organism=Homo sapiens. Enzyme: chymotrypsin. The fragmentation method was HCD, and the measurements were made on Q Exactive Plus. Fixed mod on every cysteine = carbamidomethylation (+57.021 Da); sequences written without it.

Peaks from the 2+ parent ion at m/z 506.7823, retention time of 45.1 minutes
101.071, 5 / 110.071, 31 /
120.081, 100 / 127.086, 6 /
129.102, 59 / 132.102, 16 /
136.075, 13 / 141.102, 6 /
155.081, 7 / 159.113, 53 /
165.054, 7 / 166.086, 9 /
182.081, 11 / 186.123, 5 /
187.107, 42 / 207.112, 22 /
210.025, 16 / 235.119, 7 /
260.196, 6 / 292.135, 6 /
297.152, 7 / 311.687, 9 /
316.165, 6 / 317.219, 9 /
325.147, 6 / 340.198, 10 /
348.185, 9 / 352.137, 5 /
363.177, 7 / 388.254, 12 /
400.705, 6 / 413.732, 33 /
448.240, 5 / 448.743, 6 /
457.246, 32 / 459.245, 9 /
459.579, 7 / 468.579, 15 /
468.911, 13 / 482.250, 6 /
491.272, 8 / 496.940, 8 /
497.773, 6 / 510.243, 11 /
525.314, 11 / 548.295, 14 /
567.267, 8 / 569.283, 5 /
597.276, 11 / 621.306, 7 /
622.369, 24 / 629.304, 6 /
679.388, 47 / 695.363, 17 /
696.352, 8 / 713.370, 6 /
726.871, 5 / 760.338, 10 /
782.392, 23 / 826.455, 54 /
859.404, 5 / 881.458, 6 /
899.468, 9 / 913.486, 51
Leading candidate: VSFGPHAGKL
Probability correct: 99%
Other contenders: none
PTMs: none
Molecular formula: C47H73N13O12
Explained intensity: 62%
Backbone bonds with an ion: 9 of 9
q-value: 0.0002
Protein: Large ribosomal subunit protein eL14 (RPL14, P50914)
Precursor neutral mass: 1011.550 Da
Stretches of unproven order: none
What each peak is:
ion	m/z
imm H	110.071
imm F	120.081
GP-CO internal	127.086
y1	132.102
GP internal	155.081
a2	159.113
GK internal	186.123
b2	187.107
PH internal	235.119
y2	260.196
y6^2	311.687
b3-H2O	316.165
y3	317.219
y7^2	340.198
GPHA internal	363.177
y4	388.254
y8^2	413.732
y9-H2O^2	448.240
y9-H2O^2 isotope	448.743
y9^2	457.246
PHAGK internal	491.272
parent-H2O^2	497.773
y5	525.314
y6	622.369
y7	679.388
b7	696.352
y8	826.455
b9	881.458
y9	913.486